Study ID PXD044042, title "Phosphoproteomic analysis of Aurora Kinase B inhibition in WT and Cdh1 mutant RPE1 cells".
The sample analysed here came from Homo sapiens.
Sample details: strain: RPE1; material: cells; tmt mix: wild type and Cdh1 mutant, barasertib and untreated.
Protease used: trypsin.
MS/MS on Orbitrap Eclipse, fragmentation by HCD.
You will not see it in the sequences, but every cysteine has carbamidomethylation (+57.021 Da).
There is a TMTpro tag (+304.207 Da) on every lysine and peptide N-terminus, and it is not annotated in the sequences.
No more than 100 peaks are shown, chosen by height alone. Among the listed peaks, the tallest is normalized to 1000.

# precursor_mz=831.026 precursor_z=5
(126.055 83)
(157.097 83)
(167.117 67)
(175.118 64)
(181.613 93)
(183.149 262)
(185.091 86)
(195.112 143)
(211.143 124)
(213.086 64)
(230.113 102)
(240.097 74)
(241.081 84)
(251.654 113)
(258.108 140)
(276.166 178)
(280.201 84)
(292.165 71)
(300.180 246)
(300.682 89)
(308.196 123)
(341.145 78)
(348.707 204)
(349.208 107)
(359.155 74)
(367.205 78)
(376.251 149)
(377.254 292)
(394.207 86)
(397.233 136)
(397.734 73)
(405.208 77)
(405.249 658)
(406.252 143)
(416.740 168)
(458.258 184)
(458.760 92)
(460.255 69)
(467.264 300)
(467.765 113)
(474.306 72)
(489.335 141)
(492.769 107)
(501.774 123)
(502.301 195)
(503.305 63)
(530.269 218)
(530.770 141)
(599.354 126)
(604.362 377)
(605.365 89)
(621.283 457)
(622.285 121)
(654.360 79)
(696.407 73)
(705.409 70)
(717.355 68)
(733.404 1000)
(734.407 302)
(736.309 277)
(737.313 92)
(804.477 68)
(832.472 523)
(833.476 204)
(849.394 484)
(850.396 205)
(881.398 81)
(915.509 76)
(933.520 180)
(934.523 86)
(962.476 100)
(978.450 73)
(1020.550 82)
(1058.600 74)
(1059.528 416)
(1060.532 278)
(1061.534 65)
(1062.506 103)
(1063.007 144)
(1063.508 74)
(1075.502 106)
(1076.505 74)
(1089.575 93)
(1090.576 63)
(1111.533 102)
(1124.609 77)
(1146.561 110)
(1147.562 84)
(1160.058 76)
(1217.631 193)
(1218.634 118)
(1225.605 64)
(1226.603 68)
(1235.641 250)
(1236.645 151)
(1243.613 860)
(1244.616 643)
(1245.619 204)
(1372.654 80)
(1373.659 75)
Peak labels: 175.118 -> y(1), 276.166 -> y(2), 405.208 -> y(3), 621.283 -> y(5), 736.309 -> y(6), 849.394 -> y(7), 962.476 -> y(8), 1059.528 -> y(9), 530.269 -> y(9)²⁺, 1146.561 -> y(10), 1243.613 -> y(11), 1372.654 -> y(12), 1062.506 -> y(19)²⁺, 376.251 -> b(1), 489.335 -> b(2), 604.362 -> b(3), 733.404 -> b(4), 933.520 -> b(6), 1020.550 -> b(7), 1235.641 -> b(9), 1225.605 -> y(11)-H2O, 915.509 -> b(6)-H2O, 1089.575 -> b(8)-H2O, 1217.631 -> b(9)-H2O, 705.409 -> a(4), 157.097 -> PS-CO internal, 167.117 -> PP-CO internal, 183.149 -> PL-CO internal, 185.091 -> PS internal, 195.112 -> PP internal, 211.143 -> PL internal, 230.113 -> TQ internal, 240.097 -> QE-H2O internal, 258.108 -> QE internal, 292.165 -> PPP internal, 308.196 -> PPL internal, 341.145 -> QET-H2O internal, 359.155 -> QET internal, 394.207 -> PPAQ internal, 405.249 -> PPPL internal, 460.255 -> PPPPA internal, 502.301 -> PPPLP internal, 599.354 -> PPPLPP internal, 406.252 -> PPPL internal isotope, 503.305 -> PPPLP internal isotope, 530.770 -> y(9)²⁺ isotope, 605.365 -> b(3) isotope, 622.285 -> y(5) isotope, 734.407 -> b(4) isotope, 737.313 -> y(6) isotope, 850.396 -> y(7) isotope, 934.523 -> b(6) isotope, 1060.532 -> y(9) isotope, 1061.534 -> y(9) 2nd isotope, 1063.007 -> y(19)²⁺ isotope, 1063.508 -> y(19)²⁺ 2nd isotope, 1090.576 -> b(8)-H2O isotope, 1147.562 -> y(10) isotope, 1218.634 -> b(9)-H2O isotope, 1226.603 -> y(11)-H2O isotope, 1236.645 -> b(9) isotope, 1244.616 -> y(11) isotope, 1245.619 -> y(11) 2nd isotope, 1373.659 -> y(12) isotope
Sequence: ALDEVTSSQPPPLPPPPPPAQETQEPSPILDSEETR
Probability: 0.99
Modified residues: only the fixed ones
Molecular formula: C176[13C]7H289N43[15N]2O64
Order not shown by the fragments: V5-T6, S8-Q9, P10-P17, P18-Q24, S32-E33